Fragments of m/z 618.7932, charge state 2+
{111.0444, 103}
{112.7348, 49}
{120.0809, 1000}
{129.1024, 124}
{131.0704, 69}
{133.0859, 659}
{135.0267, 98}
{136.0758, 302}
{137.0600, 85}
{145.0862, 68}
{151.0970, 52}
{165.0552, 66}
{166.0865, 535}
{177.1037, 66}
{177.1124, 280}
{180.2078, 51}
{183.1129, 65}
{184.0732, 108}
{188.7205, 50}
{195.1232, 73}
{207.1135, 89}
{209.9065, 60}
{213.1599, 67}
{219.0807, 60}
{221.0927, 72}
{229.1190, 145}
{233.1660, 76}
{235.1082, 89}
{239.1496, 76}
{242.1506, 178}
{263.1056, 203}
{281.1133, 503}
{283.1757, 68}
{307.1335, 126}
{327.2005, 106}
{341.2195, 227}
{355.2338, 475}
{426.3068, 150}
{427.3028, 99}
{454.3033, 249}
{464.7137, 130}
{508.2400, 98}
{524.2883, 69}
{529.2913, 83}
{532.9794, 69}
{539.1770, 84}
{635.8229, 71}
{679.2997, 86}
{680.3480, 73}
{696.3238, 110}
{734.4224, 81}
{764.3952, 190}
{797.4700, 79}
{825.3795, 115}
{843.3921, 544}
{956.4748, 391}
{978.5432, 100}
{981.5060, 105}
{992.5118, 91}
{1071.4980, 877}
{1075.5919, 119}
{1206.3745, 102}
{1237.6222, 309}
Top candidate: KTYDTSFLDF
Assignment confidence: 99%
Mods: none; Monoisotopic mass: 1235.5710 Da; Mass error: +0.7 ppm; Matched intensity: 46%; Cleavages seen: 5 of 9; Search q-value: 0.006; Protein: Dual specificity tyrosine-phosphorylation-regulated kinase 4 (DYRK4, Q9NR20); Residues: 367-376; Organism: Homo sapiens; Measured neutral mass: 1235.572 Da
Identified fragments: 166.09 (y1); 281.11 (y2); 508.24 (b4); 696.32 (b6); 843.39 (b7); 956.47 (b8); 1071.50 (b9); 263.11 (y2-H2O); 679.30 (b6-NH3); 825.38 (b7-H2O); 207.11 (int. SF-CO); 229.12 (int. LD); 235.11 (int. SF); 120.08 (Imm-F); 136.08 (Imm-Y)

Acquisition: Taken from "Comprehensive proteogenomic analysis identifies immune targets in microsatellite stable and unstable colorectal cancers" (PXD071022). Species of origin: Homo sapiens. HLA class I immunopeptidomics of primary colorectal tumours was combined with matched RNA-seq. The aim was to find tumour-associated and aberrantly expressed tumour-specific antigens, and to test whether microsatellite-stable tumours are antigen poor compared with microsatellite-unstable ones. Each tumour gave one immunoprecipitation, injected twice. The sample: material: primary tumor tissue (colon); clinical group: colorectal adenocarcinoma; extract: HLA class I peptides (W6/32 immunoprecipitation). The samples were not digested with a protease. Analysis was carried out on Orbitrap Ascend.